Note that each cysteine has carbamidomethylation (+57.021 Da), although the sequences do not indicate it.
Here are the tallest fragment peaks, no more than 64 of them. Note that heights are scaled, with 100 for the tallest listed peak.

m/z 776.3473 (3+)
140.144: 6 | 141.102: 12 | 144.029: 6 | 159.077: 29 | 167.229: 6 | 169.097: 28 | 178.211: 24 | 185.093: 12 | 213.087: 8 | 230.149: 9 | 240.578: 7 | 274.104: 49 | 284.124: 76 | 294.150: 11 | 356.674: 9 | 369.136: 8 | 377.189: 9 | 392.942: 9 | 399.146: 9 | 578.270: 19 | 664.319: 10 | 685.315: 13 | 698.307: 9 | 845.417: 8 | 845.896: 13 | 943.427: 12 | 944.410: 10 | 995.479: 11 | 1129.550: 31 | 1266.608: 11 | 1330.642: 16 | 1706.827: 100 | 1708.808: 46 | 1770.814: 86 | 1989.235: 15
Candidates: {"TGDPADPNTQHGPQIDELM[+15.9949]M[+15.9949]K": "90%"}
Mods: oxidation on M19 and oxidation on M20
Elemental formula: C95H151N27O37S2
Theoretical neutral mass: 2326.0206 Da
Precursor mass error: -0.2 ppm
Bond coverage: 5 of 20
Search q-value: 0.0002
Taxon: Trichoplusia ni
Neutral mass: 2326.020 Da
Stretches of unproven order: T1-G2, P4-A5, P7-M19, M20-K21
What each peak is: 159.08 (b2), 230.15 (y2-CH4SO), 274.10 (b3), 284.12 (internal DPA), 294.15 (y2), 377.19 (y3-CH4SO), 578.27 (internal PNTQH), 685.32 (y18+++), 943.43 (y16++), 1706.83 (y15-CH4SO), 1770.81 (y15)

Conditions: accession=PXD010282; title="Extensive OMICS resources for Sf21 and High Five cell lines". Organisms in this study: Spodoptera frugiperda and Trichoplusia ni. Sample details: strain: High Five; material: cells; extract: tryptic peptides, high pH reversed-phase prefractionated; method: MaxQuant Andromeda peak list, HCD FTMS. Enzymatic digestion was performed using trypsin. The software merged each recognised isotope cluster into one peak at charge 1.